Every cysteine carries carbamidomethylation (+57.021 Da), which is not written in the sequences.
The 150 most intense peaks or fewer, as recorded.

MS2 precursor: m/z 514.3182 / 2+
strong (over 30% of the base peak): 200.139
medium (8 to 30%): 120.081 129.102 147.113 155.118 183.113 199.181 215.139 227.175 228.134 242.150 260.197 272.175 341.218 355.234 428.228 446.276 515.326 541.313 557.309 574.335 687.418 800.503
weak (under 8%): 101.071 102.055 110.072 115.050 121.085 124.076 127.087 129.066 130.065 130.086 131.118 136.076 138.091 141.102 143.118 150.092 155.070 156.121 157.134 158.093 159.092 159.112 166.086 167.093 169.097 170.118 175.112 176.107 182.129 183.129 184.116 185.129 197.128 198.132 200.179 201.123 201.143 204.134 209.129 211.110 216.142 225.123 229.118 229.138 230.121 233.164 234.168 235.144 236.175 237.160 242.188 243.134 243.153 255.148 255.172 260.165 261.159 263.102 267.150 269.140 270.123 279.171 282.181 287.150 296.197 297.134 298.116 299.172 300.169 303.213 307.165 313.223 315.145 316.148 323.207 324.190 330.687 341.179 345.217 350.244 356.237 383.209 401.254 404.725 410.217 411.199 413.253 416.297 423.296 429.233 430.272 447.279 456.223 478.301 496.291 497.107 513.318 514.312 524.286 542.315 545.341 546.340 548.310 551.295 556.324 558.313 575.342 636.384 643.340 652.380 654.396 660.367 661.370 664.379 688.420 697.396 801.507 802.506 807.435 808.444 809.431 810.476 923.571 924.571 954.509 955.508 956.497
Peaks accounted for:
200.14  a2
687.42  y5
228.13  b2
446.28  y3
242.15  internal LQ
428.23  internal LQW
355.23  internal ILQ
800.50  y6
147.11  y1
260.20  y2
341.22  b3
129.10  y1-H2O
541.31  internal ILQW
557.31  y4-NH3
574.34  y4
272.18  internal WL-CO
227.18  internal LI
199.18  internal LI-CO
130.09  y1-NH3
101.07  imm Q
159.09  imm W
688.42  y5 isotope
201.14  a2 isotope
801.51  y6 isotope
556.32  y4-H2O
315.15  internal QW
447.28  y3 isotope
300.17  internal WL
287.15  internal QW-CO
429.23  internal LQW isotope
324.19  b3-NH3
211.11  b2-NH3
558.31  y4-NH3 isotope
323.21  b3-H2O
356.24  internal ILQ isotope
575.34  y4 isotope
229.14  b2 isotope
243.15  internal LQ isotope
542.32  internal ILQW isotope
242.19  y2-H2O
802.51  y6 2nd isotope
316.15  internal QW isotope
313.22  a3
Sequence: NLILQWLK [99%]
Elemental formula: C50H82N12O11; Calculated monoisotopic mass: 1026.6226 Da; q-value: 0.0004; Precursor neutral mass: 1026.622 Da; Residues whose order the peaks leave open: N1-L2
Further peaks fit a co-eluting peptide: EIVELFFDEIKR, charge 3, m/z 513.28; its peaks: b2 243.13, y2 303.21, y3 416.30, y4 545.34, y5 660.37, y6 807.44, y7 954.51

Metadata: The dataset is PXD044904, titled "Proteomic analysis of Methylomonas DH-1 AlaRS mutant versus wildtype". The sample analysed here came from Methylomonas sp. Proteins were subjected to digestion with trypsin. MS/MS on Q Exactive Plus, fragmentation by HCD.